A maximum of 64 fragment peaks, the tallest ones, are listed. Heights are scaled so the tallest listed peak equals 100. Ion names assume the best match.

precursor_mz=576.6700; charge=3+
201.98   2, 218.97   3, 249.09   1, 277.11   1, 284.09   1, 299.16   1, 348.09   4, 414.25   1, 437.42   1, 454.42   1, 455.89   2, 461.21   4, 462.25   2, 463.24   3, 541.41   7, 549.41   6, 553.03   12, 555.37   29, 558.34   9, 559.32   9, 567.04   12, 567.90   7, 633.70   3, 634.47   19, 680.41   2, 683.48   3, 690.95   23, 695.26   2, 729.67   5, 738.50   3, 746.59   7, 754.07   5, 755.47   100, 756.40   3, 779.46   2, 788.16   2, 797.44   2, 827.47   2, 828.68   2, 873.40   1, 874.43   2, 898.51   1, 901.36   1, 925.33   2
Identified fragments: 567.04 -> y_5 | 680.41 -> y_6 | 827.47 -> y_7 | 898.51 -> y_8 | 634.47 -> y_11(2+) | 690.95 -> y_12(2+) | 755.47 -> y_13(2+) | 553.03 -> y_14(3+) | 218.97 -> b_2 | 348.09 -> b_3 | 461.21 -> b_4 | 901.36 -> b_8 | 549.41 -> y_5-H2O | 462.25 -> b_4+i
Proposed peptides:
  AM[+15.9949]EIIQQAFINVAK[+4.0251]K[+4.0251] [0.99]
Modifications: oxidation on M2, a SILAC label on K14 and a SILAC label on K15; Backbone bonds with an ion: 8 of 14; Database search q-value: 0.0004; From protein: Interferon-induced GTP-binding protein Mx2 (MX2, P20592); Protein's organism: Homo sapiens; Observed mass: 1726.988 Da; Order not shown by the fragments: I5-Q7, N11-K15

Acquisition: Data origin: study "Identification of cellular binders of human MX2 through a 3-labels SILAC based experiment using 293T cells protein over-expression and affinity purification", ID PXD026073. Sample species: Homo sapiens. SILAC-labelled 293T cells transfected with tagged constructs; streptavidin affinity purification; pooled samples on SDS-PAGE, in-gel trypsin digestion; nanoLC C18 reversed phase, Orbitrap Velos Pro, data-dependent Top20 CID. Experimental condition: strain: 293T; material: cell lysate; extract: streptavidin affinity purification. Proteolysis: trypsin. Which instrument? LTQ Orbitrap Velos. The fragment scans are low resolution (about ±0.5 m/z).